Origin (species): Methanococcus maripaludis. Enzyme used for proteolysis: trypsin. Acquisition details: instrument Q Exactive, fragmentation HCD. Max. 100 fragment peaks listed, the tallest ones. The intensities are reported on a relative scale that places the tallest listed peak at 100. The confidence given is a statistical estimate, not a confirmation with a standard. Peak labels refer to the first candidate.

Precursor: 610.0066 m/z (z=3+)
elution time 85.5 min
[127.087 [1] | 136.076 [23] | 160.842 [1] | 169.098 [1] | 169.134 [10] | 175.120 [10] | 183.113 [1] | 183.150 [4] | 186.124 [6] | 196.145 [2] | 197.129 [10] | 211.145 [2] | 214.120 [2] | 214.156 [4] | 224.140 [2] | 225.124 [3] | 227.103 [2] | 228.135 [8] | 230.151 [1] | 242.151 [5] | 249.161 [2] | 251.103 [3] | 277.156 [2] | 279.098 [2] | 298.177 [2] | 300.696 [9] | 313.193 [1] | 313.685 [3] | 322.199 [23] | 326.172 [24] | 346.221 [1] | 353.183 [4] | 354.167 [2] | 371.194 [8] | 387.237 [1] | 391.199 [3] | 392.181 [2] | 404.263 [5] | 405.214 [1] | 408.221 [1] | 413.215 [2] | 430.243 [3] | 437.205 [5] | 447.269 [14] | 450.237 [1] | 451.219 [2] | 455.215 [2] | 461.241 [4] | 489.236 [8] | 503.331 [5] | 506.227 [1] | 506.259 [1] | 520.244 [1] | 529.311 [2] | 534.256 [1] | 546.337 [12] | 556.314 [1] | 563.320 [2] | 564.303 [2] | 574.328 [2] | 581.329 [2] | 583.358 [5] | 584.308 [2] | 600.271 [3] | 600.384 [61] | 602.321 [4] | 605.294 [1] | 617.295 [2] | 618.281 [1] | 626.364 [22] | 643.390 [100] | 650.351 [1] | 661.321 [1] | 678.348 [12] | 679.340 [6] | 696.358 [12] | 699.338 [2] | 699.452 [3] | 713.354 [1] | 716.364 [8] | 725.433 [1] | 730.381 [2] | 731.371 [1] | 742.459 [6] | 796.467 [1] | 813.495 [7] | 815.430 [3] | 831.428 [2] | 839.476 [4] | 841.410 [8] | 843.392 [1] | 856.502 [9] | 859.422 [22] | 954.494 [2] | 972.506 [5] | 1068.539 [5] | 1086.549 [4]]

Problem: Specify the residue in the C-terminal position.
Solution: Arginine, R.

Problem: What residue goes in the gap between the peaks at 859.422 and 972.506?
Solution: Delta = 113.084; match: leucine or isoleucine (L/I) (residue mass 113.084).

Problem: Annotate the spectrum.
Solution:
y1: 175.120
y2: 346.221
y3: 447.269
y3++: 224.140
y4: 546.337
y5: 643.390
y5++: 322.199
y6: 742.459
y7: 856.502
b2: 242.151
b3: 371.194
b5: 581.329
b6: 696.358
b7: 859.422
b8: 972.506
b9: 1086.549
y3-NH3: 430.243
y4-NH3: 529.311
y5-NH3: 626.364
y5-H2O++: 313.193
y5-NH3++: 313.685
y6-NH3: 725.433
y7-NH3: 839.476
b2-NH3: 225.124
b3-H2O: 353.183
b3-NH3: 354.167
b4-H2O: 450.237
b4-NH3: 451.219
b5-H2O: 563.320
b5-NH3: 564.303
b6-H2O: 678.348
b7-H2O: 841.410
b8-H2O: 954.494
b9-H2O: 1068.539
a2: 214.156
a7: 831.428
internal VP-CO: 169.134
internal PL-CO: 183.150
internal NV-CO: 186.124
internal VP: 197.129
internal PL: 211.145
internal NV: 214.120
internal EP: 227.103
internal LN: 228.135
internal YL-CO: 249.161
internal DY-CO: 251.103
internal YL: 277.156
internal DY: 279.098
internal PVT: 298.177
internal PLD: 326.172
internal YLN: 391.199
internal LDY: 392.181
internal EPLD: 455.215
internal PLDY: 489.236
internal DYLN: 506.227
internal PLDYL: 602.321
internal PLDYLN: 716.364
Imm-Y: 136.076

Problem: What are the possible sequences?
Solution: QLEPLDYLNVPVTK[Carbamyl]R [0.90]

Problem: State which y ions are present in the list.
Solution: y1, y2, y3, y4, y5, y6 and y7.

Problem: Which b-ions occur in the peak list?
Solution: b2, b3, b5, b6, b7, b8 and b9.